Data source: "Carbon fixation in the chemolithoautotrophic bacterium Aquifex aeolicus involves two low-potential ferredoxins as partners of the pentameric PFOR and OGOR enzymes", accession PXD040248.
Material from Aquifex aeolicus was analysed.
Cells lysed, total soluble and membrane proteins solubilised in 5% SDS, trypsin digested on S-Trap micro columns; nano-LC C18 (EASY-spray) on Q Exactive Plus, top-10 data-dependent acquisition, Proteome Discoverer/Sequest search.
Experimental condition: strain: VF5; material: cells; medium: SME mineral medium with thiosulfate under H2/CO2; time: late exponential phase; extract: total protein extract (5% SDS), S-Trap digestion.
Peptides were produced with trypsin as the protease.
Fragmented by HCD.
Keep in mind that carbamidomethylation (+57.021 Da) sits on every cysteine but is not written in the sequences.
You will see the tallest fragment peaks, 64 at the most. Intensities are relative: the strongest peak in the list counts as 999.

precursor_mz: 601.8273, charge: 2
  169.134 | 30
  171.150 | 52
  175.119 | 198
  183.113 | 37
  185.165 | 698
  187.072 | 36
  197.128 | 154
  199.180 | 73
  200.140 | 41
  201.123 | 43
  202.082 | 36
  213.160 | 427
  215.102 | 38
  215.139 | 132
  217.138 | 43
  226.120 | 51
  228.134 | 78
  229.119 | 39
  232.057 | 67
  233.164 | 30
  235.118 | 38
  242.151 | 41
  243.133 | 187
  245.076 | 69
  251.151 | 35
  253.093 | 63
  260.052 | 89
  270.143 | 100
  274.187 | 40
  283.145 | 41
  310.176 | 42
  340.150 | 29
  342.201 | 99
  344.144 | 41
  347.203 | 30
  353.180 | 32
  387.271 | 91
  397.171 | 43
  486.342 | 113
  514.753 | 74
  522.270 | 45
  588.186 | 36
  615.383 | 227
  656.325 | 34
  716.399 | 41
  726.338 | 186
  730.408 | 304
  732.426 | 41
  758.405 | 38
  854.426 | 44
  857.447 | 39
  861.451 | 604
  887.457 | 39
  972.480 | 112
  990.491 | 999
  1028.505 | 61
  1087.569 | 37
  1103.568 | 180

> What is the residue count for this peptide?
Number of residues: 10.

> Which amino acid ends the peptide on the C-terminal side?
That is arginine (R).

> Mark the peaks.
y1 175.119, a2 185.165, internal EV-CO 201.123, b2 213.160, internal LE-CO 215.139, internal EV 229.119, internal LE 243.133, internal DE 245.076, y2 274.187, b3 342.201, internal DEV 344.144, y3 387.271, y4 486.342, y5 615.383, y6 730.408, y7 861.451, y8-H2O 972.480, y8 990.491, y9 1103.568

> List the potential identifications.
VLEMDEVLVR - 0.99

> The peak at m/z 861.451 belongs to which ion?
The peak at m/z 861.451 belongs to y7, i.e. the last 7 residues (MDEVLVR), charge 1+.

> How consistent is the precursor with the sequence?
The computed m/z is 601.8261; the error is therefore +2.0 ppm.

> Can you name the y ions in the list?
y1, y2, y3, y4, y5, y6, y7, y8 and y9.